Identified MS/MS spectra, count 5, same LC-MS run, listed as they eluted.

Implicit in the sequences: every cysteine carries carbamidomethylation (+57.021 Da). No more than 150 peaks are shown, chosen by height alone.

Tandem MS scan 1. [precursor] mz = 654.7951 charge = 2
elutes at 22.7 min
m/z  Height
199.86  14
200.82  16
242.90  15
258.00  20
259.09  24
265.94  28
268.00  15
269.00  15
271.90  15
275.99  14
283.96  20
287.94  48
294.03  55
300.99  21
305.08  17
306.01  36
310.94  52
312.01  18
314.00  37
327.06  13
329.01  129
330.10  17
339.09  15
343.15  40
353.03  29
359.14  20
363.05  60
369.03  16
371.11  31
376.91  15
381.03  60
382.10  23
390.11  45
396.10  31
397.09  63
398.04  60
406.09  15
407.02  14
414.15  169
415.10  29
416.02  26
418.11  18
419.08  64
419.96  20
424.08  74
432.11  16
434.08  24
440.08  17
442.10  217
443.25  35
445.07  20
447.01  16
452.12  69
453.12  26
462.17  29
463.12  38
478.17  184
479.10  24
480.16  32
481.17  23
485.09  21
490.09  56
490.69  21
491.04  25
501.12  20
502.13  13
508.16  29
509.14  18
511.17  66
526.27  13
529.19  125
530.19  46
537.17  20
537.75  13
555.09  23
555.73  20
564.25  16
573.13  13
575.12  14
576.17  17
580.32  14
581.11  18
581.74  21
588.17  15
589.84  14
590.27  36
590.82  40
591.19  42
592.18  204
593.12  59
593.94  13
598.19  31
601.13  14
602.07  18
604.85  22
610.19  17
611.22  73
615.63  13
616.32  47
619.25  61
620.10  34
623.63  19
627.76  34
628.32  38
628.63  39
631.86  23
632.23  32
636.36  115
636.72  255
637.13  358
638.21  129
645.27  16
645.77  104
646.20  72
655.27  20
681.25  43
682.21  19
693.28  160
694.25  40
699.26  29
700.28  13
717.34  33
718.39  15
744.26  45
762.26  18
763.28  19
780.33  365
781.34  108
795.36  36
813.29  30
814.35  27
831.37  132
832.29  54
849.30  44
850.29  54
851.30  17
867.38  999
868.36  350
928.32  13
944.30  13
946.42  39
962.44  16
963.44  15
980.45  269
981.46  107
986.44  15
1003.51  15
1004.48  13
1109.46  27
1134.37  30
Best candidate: AGAEISSTNN[Deamidated]GMR (confidence 98%)
Precursor error: -1.5 ppm
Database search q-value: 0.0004
Assignments:
b4 329.01
a5 414.15
b5 442.10
b5 iso1 443.25
y4 478.17
y4 iso1 479.10
b6-H2O 511.17
b6 529.19
b6 iso1 530.19
y5 592.18
y5 iso1 593.12
b7-H2O 598.19
b7 616.32
parent-H2O++ 645.77
y6 693.28
y6 iso1 694.25
b8-H2O 699.26
b8-H2O iso1 700.28
b8 717.34
b8 iso1 718.39
y7 780.33
y7 iso1 781.34
b9-H2O 813.29
b9 831.37
b9 iso1 832.29
y8-H2O 849.30
y8-NH3 850.29
y8-NH3 iso1 851.30
y8 867.38
y8 iso1 868.36
b10 946.42
y9 980.45
y9 iso1 981.46
y10 1109.46
b12 1134.37

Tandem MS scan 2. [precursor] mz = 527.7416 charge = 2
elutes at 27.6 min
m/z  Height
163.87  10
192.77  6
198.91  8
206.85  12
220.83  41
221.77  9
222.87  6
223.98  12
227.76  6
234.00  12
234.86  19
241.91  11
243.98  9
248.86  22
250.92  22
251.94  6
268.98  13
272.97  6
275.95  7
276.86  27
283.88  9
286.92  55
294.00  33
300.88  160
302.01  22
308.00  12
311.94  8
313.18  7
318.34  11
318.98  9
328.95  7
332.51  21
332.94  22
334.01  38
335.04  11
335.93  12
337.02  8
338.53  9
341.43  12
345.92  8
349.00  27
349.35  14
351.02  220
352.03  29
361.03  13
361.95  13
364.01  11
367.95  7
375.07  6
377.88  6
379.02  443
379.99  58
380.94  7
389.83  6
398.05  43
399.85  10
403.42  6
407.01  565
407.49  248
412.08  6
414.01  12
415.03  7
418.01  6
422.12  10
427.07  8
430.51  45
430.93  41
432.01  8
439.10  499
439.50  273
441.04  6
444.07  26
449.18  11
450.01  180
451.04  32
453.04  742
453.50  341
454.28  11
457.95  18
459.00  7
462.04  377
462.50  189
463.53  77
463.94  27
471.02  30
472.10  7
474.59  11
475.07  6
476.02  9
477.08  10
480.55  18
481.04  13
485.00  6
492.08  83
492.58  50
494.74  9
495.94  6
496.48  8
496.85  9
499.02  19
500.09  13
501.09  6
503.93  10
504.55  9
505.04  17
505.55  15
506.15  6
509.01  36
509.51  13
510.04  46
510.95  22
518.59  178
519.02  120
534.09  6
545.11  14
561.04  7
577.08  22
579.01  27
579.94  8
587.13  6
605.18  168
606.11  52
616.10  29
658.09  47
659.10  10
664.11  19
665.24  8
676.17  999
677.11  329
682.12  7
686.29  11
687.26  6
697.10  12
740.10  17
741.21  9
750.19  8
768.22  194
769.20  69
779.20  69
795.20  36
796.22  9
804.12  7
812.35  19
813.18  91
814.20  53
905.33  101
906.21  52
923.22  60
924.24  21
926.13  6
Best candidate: AGIHPEYHM (confidence 99%)
Precursor error: -1.5 ppm
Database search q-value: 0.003
From protein: Large ribosomal subunit protein bL31 (rpmE, A0A154IKQ8)
Assignments:
y2 286.92
a4 351.02
b4 379.02
b4 iso1 379.99
y6++ 407.01
y3 450.01
y3 iso1 451.04
b8++ 453.04
y8++ 492.08
parent-H2O++ 518.59
y4 579.01
y4 iso1 579.94
b6 605.18
b6 iso1 606.11
y5-H2O 658.09
y5-H2O iso1 659.10
y5 676.17
y5 iso1 677.11
b7 768.22
b7 iso1 769.20
y6-H2O 795.20
y6-H2O iso1 796.22
y6 813.18
y6 iso1 814.20
b8 905.33
b8 iso1 906.21

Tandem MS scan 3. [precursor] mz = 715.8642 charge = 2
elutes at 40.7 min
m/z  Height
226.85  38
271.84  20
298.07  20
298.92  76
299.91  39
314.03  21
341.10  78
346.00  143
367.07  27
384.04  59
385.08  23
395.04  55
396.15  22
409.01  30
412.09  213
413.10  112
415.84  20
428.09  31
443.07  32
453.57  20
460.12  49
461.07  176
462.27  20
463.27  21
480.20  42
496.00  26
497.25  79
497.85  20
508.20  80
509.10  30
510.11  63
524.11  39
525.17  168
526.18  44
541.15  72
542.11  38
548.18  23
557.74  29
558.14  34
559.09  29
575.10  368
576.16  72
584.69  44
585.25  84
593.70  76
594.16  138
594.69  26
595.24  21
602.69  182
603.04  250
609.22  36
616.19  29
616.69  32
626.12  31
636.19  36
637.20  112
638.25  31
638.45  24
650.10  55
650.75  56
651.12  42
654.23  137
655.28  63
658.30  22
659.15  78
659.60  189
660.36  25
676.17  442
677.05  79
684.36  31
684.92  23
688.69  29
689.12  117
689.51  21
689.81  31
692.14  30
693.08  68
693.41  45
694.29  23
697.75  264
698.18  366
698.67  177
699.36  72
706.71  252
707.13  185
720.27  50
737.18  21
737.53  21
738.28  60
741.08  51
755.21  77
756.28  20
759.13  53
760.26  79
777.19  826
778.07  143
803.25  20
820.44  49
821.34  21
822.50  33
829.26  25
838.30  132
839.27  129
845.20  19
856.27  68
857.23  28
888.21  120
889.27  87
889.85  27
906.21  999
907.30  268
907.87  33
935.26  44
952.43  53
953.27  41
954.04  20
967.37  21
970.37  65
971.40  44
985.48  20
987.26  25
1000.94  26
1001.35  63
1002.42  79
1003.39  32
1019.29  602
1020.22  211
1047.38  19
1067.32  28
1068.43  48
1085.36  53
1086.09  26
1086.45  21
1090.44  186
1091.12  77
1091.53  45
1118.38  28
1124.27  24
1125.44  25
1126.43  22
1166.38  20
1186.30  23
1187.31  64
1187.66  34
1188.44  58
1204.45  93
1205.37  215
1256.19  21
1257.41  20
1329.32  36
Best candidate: ILNALETTNN[Deamidated]GNR (confidence 90%); ILNALETTN[Deamidated]NGNR (confidence 5%)
Precursor error: -1.6 ppm
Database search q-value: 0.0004
From protein: ATP synthase subunit beta (atpD, A0A7Y2W7B3)
Assignments under the best match:
b3 341.10
y3 346.00
b4-NH3 395.04
b4 412.09
y4-H2O 443.07
y4 461.07
a5 497.25
b5-NH3 508.20
b5-NH3 iso1 509.10
b5 525.17
b5 iso1 526.18
y5 575.10
y5 iso1 576.16
y11++ 602.69
b6-H2O 636.19
b6-NH3 637.20
b6-NH3 iso1 638.25
b6 654.23
b6 iso1 655.28
y6 676.17
y6 iso1 677.05
parent-H2O++ 706.71
b7-NH3 738.28
b7 755.21
b7 iso1 756.28
y7 777.19
y7 iso1 778.07
b8-H2O 838.30
b8 856.27
b8 iso1 857.23
y8-H2O 888.21
y8 906.21
y8 iso1 907.30
b9-H2O 952.43
b9 970.37
b9 iso1 971.40
y9-H2O 1001.35
y9 1019.29
y9 iso1 1020.22
b10-NH3 1068.43
b10 1085.36
y10 1090.44
b11-NH3 1125.44
b11-NH3 iso1 1126.43
y11 1204.45

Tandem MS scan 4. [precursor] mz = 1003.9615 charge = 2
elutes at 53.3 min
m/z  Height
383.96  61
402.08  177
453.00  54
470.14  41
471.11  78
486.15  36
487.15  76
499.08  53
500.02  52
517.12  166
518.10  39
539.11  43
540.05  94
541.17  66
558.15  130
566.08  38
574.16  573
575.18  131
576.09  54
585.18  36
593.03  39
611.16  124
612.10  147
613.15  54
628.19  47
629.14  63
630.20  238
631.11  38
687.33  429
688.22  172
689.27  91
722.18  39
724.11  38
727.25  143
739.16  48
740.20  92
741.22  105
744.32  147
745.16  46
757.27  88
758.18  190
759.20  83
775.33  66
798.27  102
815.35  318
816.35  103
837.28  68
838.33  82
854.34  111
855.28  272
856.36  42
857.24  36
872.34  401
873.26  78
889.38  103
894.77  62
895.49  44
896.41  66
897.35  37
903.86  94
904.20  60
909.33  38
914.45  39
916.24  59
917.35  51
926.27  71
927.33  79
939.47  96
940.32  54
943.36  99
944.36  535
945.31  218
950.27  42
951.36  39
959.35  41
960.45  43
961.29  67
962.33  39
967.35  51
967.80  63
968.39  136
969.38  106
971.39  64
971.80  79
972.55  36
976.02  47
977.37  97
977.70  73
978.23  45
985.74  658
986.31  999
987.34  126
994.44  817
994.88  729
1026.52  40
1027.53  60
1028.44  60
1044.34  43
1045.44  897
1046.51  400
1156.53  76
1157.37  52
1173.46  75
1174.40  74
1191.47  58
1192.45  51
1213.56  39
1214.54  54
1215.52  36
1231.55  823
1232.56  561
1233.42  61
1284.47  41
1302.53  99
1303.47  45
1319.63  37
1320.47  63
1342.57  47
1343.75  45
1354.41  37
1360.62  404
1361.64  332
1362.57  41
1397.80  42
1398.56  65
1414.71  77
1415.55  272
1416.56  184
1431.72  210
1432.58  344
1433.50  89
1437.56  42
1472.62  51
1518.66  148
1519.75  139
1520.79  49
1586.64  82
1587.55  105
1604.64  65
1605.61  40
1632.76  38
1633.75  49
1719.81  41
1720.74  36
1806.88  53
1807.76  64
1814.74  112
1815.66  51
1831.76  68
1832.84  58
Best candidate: QASSNSAEWTEQLGDQVR via the M+1 peak (confidence 99%)
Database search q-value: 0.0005
Assignments:
y3 402.08
b5-H2O 470.14
b5-NH3 471.11
y4 517.12
y4 iso1 518.10
b6-NH3 558.15
y5 574.16
b6 575.18
b6 iso1 576.09
b7-H2O 628.19
b7-NH3 629.14
y6 687.33
y6 iso1 688.22
b8-H2O 757.27
b8-NH3 758.18
b8-NH3 iso1 759.20
b8 775.33
y7-NH3 798.27
y7 815.35
y7 iso1 816.35
y16++ 903.86
y17++ 939.47
b9-H2O 943.36
y8 944.36
y8 iso1 945.31
b9 961.29
b9 iso1 962.33
parent-H2O++ 994.44
y9-H2O 1027.53
b10-H2O 1044.34
y9 1045.44
y9 iso1 1046.51
b11-H2O 1173.46
b11 1191.47
b11 iso1 1192.45
y10-H2O 1213.56
y10-NH3 1214.54
y10-NH3 iso1 1215.52
y10 1231.55
y10 iso1 1232.56
b12-NH3 1302.53
b12-NH3 iso1 1303.47
b12 1319.63
y11-H2O 1342.57
y11-H2O iso1 1343.75
y11 1360.62
y11 iso1 1361.64
b13-NH3 1415.55
b13-NH3 iso1 1416.56
y12 1431.72
b13 1432.58
b13 iso1 1433.50
b14-NH3 1472.62
y13 1518.66
y13 iso1 1519.75
b15-H2O 1586.64
b15-NH3 1587.55
b15 1604.64
b15 iso1 1605.61
y14 1632.76
y15 1719.81
y15 iso1 1720.74
b17-NH3 1814.74
b17-NH3 iso1 1815.66
b17 1831.76
b17 iso1 1832.84

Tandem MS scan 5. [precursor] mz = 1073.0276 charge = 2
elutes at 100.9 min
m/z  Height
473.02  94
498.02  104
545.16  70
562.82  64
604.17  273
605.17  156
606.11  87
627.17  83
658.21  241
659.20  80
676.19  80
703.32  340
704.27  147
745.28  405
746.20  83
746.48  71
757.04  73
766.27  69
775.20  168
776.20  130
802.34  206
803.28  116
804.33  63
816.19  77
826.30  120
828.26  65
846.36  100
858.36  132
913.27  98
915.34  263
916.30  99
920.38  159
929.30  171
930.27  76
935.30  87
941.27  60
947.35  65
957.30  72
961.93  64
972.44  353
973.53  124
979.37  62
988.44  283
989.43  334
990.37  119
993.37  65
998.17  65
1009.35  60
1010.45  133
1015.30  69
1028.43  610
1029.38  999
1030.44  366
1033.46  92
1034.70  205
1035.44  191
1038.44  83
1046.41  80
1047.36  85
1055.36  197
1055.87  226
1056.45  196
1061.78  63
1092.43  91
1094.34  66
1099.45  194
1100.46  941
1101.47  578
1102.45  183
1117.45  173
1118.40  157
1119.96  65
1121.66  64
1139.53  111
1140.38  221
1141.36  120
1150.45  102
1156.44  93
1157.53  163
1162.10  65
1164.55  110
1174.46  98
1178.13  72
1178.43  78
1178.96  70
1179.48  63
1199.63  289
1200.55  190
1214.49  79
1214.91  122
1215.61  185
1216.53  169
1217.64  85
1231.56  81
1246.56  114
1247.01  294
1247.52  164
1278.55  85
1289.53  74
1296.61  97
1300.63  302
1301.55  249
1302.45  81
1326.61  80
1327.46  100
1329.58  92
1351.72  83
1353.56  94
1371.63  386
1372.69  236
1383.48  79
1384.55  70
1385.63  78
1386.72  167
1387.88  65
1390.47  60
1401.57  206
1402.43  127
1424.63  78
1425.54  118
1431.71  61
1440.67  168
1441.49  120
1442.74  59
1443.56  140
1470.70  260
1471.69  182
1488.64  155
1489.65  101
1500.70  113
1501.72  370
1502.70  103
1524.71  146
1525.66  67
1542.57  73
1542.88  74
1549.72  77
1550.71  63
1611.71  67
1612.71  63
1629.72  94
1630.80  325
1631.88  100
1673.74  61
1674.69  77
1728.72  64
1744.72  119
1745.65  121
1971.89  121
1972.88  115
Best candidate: EDATVENGLN[Deamidated]IWVVSDNLR (confidence 95%)
Precursor error: +1.0 ppm
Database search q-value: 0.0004
Assignments:
y5 604.17
b6-H2O 627.17
y6 703.32
y6 iso1 704.27
y7 802.34
y7 iso1 803.28
b8 816.19
y16++ 915.34
b9 929.30
b9 iso1 930.27
y8 988.44
b11-H2O 1139.53
b11-NH3 1140.38
b11-NH3 iso1 1141.36
b11 1157.53
y10 1216.53
y10 iso1 1217.64
b12-NH3 1326.61
y11 1329.58
y12 1386.72
y12 iso1 1387.88
b13-H2O 1424.63
b13-NH3 1425.54
b13 1442.74
y13 1500.70
b14-NH3 1524.71
b14-NH3 iso1 1525.66
y14 1629.72
y15 1728.72

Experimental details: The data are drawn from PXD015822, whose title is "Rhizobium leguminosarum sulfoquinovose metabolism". Species of origin: Rhizobium cf. leguminosarum. The protein sample was treated with trypsin for digestion. Spectra from LTQ Orbitrap Elite, fragmentation method CID. The fragment scans are low resolution (about ±0.5 m/z).